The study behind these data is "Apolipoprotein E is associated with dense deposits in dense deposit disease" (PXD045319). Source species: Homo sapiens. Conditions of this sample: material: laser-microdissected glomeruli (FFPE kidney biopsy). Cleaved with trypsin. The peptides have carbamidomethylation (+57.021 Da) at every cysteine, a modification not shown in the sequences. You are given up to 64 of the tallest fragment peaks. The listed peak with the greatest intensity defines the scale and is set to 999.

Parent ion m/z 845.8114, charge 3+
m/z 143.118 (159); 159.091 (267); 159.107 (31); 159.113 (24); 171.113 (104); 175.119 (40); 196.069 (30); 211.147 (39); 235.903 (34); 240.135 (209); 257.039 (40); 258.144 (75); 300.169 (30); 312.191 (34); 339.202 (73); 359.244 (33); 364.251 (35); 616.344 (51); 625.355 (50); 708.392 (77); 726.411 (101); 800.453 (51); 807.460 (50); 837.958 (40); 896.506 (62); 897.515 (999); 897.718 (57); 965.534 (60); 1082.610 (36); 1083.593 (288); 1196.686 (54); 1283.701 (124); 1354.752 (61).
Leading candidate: AVSVPLTLAETVASLWPALQELAR [0.99]
Formula: C116H191N29O34 | Theoretical neutral mass: 2534.4108 Da | Error: +0.6 ppm | Cleavages seen: 12 of 23 | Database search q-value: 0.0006 | Measured neutral mass: 2534.412 Da | Residues whose order the peaks leave open: A1-V2, V4-T11, A18-L19, Q20-E21, L22-A23
Peak identities: a2 = 143.118 | Imm-W = 159.091 | b2 = 171.113 | y1 = 175.119 | internal-PL = 211.147 | b3-H2O = 240.135 | b3 = 258.144 | internal-LW = 300.169 | internal-PLT = 312.191 | b4-H2O = 339.202 | y3 = 359.244 | y5 = 616.344 | internal-PLTLAE = 625.355 | y7 = 800.453 | y8 = 897.515 | b11 = 1082.610 | y9 = 1083.593 | y10 = 1196.686 | y11 = 1283.701 | y12 = 1354.752